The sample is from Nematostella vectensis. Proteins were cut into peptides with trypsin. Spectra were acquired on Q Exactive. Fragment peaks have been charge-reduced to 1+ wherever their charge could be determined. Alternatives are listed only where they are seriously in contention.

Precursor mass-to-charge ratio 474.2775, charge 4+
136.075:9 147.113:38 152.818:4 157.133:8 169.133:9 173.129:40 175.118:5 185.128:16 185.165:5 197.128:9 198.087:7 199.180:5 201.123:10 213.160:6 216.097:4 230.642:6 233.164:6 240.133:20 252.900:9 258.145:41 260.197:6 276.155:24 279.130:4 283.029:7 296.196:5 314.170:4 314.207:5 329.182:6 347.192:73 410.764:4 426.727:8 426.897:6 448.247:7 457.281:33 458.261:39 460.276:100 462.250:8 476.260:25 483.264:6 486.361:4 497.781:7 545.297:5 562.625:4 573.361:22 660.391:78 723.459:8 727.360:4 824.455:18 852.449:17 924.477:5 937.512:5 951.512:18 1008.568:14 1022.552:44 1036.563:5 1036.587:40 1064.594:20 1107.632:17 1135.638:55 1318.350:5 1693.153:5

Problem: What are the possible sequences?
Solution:
1. VPDTKDPVVLAVSILAEK	almost certain

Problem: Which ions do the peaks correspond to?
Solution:
147.113,y1
157.133,LA-CO internal
169.133,a2
173.129,SI-CO internal
185.128,LA internal
185.165,VL-CO internal
197.128,b2
201.123,SI internal
213.160,VL internal
230.642,y4++
258.145,y2-H2O
276.155,y2
296.196,PVV internal
314.170,LAE internal
314.207,SIL internal
329.182,y3-H2O
347.192,y3
426.727,b8++
460.276,y4
476.260,b9++
573.361,y5
660.391,y6
824.455,a8
852.449,b8
951.512,b9
1064.594,b10
1107.632,a11
1135.638,b11

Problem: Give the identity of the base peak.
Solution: The signal at m/z 460.276 corresponds to y4, namely the last 4 residues (LAEK), charge 1+.

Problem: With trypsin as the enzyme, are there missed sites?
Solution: Uncut after K5; total 1.

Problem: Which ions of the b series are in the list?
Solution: b2, b8, b9, b10 and b11.

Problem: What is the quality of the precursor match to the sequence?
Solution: Calc. m/z 474.2778, error -0.7 ppm.